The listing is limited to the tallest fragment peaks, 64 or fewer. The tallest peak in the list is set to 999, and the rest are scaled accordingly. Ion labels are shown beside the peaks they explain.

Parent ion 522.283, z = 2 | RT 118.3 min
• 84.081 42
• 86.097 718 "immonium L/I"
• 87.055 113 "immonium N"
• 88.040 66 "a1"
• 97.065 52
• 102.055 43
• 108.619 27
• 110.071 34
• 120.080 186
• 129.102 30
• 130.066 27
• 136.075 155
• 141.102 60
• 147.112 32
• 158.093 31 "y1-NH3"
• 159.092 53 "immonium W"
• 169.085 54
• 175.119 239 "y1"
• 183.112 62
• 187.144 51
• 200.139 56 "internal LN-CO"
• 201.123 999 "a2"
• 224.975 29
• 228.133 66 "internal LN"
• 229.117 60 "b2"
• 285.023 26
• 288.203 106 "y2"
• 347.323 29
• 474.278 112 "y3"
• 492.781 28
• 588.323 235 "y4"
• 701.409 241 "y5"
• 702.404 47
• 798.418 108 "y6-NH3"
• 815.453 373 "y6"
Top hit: DLNLNWLR
Estimated confidence: high, 95%
Lower-ranked matches: DLNINWLR - very low, 5%
Leucine and isoleucine cannot be told apart here.
PTMs: none
Molecular formula: C47H74N14O13
Calculated mass: 1042.5560 Da
Intensity explained: 78%
Bonds covered: 6 of 7
Order not fixed by the main ion series: D1-L2

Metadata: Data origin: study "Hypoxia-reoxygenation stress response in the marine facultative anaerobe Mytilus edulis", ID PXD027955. Sample origin: Mytilus edulis. The sample: material: digestive gland mitochondria; extract: phosphoprotein enrichment; treatment: normoxic control. The enzyme used for digestion was trypsin. The instrument in this experiment was Q Exactive.